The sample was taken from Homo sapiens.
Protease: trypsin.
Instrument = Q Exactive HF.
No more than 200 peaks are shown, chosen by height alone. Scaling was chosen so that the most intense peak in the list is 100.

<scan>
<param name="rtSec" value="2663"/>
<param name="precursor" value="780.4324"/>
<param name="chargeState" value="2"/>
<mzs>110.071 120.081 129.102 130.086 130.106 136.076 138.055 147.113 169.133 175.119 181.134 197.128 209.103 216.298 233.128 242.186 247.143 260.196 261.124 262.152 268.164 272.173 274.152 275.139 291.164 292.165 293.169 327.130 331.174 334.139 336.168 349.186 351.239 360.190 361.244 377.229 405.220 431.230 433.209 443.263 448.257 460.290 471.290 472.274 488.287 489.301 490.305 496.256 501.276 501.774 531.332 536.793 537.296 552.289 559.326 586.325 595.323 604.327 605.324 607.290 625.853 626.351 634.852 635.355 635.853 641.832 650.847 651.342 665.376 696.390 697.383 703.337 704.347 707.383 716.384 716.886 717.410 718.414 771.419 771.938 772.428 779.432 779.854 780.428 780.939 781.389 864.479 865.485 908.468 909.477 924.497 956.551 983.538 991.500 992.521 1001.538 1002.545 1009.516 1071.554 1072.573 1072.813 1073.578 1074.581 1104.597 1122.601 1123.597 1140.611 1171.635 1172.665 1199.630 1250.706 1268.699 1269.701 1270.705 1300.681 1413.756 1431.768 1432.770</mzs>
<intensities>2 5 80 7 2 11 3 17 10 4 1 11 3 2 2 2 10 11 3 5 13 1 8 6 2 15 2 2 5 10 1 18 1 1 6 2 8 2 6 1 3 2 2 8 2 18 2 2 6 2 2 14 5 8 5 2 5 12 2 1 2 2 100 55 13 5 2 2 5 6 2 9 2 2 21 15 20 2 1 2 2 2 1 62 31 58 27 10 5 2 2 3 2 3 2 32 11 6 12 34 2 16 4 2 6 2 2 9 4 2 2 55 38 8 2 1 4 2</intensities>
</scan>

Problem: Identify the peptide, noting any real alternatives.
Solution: KYPVAHFIDQTLK 0.99

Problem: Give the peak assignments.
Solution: 147.113 y1, 260.196 y2, 361.244 y3, 489.301 y4, 604.327 y5, 717.410 y6, 864.479 y7, 1001.538 y8, 501.276 y8++, 1072.573 y9, 536.793 y9++, 1171.635 y10, 586.325 y10++, 1268.699 y11, 634.852 y11++, 1431.768 y12, 716.384 y12++, 292.165 b2, 488.287 b4, 559.326 b5, 696.390 b6, 956.551 b8, 1071.554 b9, 1199.630 b10, 1300.681 b11, 650.847 b11++, 1413.756 b12, 707.383 b12++, 129.102 y1-H2O, 130.086 y1-NH3, 242.186 y2-H2O, 471.290 y4-H2O, 472.274 y4-NH3, 983.538 y8-H2O, 1250.706 y11-H2O, 625.853 y11-H2O++, 626.351 y11-NH3++, 274.152 b2-H2O, 275.139 b2-NH3, 641.832 b11-H2O++, 460.290 a4, 531.332 a5, 771.419 p-H2O++, 780.428 p++, 169.133 int(PV-CO), 197.128 int(PV), 209.103 int(AH), 233.128 int(YP-CO), 261.124 int(YP), 268.164 int(PVA), 360.190 int(YPV), 431.230 int(YPVA), 552.289 int(PVAHF), 665.376 int(PVAHFI), 110.071 H immonium, 120.081 F immonium, 136.076 Y immonium, 130.106 y1-H2O M+1, 293.169 b2 M+1, 490.305 y4 M+1, 501.774 y8++ M+1, 537.296 y9++ M+1, 635.355 y11++ M+1, 635.853 y11++ M+2, 716.886 y12++ M+1, 718.414 y6 M+1, 865.485 y7 M+1, 1002.545 y8 M+1, 1073.578 y9 M+1, 1074.581 y9 M+2, 1269.701 y11 M+1, 1270.705 y11 M+2, 1432.770 y12 M+1

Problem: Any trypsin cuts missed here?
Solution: Cleavage was missed after K1, for a total of 1.